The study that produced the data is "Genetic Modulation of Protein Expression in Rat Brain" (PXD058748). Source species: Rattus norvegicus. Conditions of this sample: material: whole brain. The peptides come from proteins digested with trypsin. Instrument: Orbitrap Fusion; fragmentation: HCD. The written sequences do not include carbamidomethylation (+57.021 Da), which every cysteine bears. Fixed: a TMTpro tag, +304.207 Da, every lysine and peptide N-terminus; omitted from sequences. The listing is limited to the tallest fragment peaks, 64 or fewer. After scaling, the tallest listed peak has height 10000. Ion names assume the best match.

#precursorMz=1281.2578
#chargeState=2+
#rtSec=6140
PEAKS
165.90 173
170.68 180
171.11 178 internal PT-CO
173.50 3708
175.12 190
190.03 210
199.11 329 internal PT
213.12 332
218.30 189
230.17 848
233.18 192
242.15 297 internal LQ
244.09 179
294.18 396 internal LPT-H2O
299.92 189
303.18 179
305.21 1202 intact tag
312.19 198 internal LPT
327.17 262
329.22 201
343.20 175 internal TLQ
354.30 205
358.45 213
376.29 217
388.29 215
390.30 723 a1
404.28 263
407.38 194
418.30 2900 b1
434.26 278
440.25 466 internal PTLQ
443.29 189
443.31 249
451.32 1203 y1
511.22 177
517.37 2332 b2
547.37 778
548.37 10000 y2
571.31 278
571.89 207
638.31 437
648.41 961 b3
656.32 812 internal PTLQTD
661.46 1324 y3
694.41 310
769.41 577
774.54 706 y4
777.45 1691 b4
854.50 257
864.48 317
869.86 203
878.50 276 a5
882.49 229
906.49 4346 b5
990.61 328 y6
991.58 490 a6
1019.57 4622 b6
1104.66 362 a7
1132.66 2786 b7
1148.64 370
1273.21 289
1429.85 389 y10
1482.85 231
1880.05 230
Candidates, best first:
- LVMEELLPTLQTDLLPK, firm
Monoisotopic mass: 2560.5047 Da
Error: -1.4 ppm
Bond coverage: 12 of 16
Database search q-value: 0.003
Species: Rattus norvegicus
Precursor neutral mass: 2560.501 Da